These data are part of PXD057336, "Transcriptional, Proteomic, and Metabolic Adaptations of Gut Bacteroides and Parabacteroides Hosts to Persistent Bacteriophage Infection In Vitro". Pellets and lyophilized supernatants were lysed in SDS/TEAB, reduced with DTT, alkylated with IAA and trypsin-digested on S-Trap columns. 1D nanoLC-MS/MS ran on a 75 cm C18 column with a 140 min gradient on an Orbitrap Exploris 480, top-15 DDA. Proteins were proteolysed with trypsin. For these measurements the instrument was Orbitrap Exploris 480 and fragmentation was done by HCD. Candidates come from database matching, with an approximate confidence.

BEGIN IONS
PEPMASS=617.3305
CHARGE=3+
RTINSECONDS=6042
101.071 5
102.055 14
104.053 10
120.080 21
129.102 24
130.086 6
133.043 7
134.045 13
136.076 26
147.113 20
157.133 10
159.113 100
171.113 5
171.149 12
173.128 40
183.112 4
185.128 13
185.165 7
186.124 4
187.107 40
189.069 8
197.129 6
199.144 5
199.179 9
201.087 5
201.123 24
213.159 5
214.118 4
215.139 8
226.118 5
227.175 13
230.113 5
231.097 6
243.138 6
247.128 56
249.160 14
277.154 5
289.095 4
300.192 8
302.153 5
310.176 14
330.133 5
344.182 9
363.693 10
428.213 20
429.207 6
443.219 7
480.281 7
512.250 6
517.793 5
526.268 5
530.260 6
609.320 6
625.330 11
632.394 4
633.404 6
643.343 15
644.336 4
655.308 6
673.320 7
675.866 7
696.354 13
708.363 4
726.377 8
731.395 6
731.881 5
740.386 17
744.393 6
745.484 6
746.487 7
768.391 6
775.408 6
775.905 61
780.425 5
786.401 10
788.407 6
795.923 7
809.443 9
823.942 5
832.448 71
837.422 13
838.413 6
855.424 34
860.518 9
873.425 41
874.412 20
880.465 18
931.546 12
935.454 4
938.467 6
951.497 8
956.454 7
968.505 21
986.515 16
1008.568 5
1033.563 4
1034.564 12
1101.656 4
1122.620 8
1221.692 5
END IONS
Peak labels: y1 = 147.113, y2 = 310.176, y4 = 480.281, y5 = 609.320, y6 = 696.354, y7 = 809.443, y9 = 1008.568, y10 = 1122.620, y11 = 1221.692, y12^2+ = 675.866, y13^2+ = 740.386, y14^2+ = 775.905, y15^2+ = 832.448, b2 = 187.107, b3 = 300.192, y1-18 = 129.102, y1-17 = 130.086, y13-17^2+ = 731.881, y15-17^2+ = 823.942, a2 = 159.113, Imm-E = 102.055, Imm-Y = 136.076
Assignment: SVIAEEVNKALSEAVYK (prob. 90%)
PTMs: none
Molecular formula: C82H136N20O28
Theoretical neutral mass: 1848.9833 Da
Error: -7.4 ppm
Cleavages seen: 13 of 16
Observed mass: 1848.970 Da
Order not shown by the fragments: S1-V2, K9-A10, A14-V15
Probable co-eluting peptide: TVGSGQITEILD, 2+, precursor 616.82. Ions: y1 = 134.045, b2 = 201.123, y2 = 247.128, b6 = 530.260, b7 = 643.343, b9 = 873.425, b10 = 986.515